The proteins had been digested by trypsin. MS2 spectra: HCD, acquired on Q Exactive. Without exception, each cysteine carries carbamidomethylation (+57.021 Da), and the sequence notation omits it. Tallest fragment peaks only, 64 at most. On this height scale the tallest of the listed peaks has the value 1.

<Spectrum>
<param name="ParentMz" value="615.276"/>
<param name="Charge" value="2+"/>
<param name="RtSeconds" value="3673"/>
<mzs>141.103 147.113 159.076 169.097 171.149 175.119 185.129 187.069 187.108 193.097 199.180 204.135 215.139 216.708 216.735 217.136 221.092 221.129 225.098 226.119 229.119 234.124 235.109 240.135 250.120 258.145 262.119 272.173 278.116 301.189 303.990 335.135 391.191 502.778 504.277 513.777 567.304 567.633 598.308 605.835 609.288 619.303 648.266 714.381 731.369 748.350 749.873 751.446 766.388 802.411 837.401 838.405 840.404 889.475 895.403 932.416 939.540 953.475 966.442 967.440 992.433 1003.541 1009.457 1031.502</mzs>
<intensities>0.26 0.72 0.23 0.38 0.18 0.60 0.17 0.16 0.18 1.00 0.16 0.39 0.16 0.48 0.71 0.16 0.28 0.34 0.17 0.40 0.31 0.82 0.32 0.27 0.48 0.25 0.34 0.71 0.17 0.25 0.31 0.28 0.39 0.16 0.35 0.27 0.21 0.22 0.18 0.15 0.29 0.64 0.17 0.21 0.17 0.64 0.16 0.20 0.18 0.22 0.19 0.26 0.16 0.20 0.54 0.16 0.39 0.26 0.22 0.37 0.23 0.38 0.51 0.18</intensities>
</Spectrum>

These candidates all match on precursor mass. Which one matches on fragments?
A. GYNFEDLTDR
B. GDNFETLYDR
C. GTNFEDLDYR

Option A. Series b and y, matched ions: 9 for A, 1 for B and 2 for C.

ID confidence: secure, 99%
Ions assigned: 175.12 is y1+ +R, 391.19 is y3+ +TD, 504.28 is y4+ +L, 619.30 is y5+ +D, 748.35 is y6+ +E, 895.40 is y7+ +F, 1009.46 is y8+ +N, 221.09 is b2+ +GY, 335.14 is b3+ +N, 992.43 is y8-NH3+, 193.10 is a2+